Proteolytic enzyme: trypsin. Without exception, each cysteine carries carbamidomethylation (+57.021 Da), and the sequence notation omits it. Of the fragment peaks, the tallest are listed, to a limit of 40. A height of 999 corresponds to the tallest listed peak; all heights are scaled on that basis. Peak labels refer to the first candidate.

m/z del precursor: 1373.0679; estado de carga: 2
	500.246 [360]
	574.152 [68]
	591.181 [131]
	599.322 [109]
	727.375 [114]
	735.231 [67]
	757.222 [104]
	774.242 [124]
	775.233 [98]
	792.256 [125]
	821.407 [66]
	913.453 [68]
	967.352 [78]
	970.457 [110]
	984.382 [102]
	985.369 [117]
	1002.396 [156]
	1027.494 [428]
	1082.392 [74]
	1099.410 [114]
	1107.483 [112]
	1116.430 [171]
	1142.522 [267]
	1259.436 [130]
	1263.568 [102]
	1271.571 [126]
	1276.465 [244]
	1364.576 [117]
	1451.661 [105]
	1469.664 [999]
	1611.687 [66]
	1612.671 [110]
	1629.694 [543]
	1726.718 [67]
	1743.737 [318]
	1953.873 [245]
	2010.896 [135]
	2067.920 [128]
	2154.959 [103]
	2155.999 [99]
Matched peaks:
500.246: y5
727.375: y7
913.453: y8
1027.494: y10
1142.522: y11
1271.571: y12
1469.664: y14
1629.694: y15
1743.737: y16
1953.873: y18
2010.896: y19
2067.920: y20
2154.959: y21
591.181: b6
735.231: b8
792.256: b9
1002.396: b11
1116.430: b12
1276.465: b13
1451.661: y14-H2O
1611.687: y15-H2O
1612.671: y15-NH3
1726.718: y16-NH3
574.152: b6-NH3
774.242: b9-H2O
775.233: b9-NH3
984.382: b11-H2O
985.369: b11-NH3
1099.410: b12-NH3
1259.436: b13-NH3
Leading candidate: SGCNGDSGGPLNCPTEDGGWQVHGVTS, firm
PTMs: only the fixed ones
Intensity explained: 86%
Cleavages seen: 13 of 26
Precursor neutral mass: 2744.121 Da
Order taken from the database: S1-D6, P10-L11, P14-T15, Q21-V22, H23-S27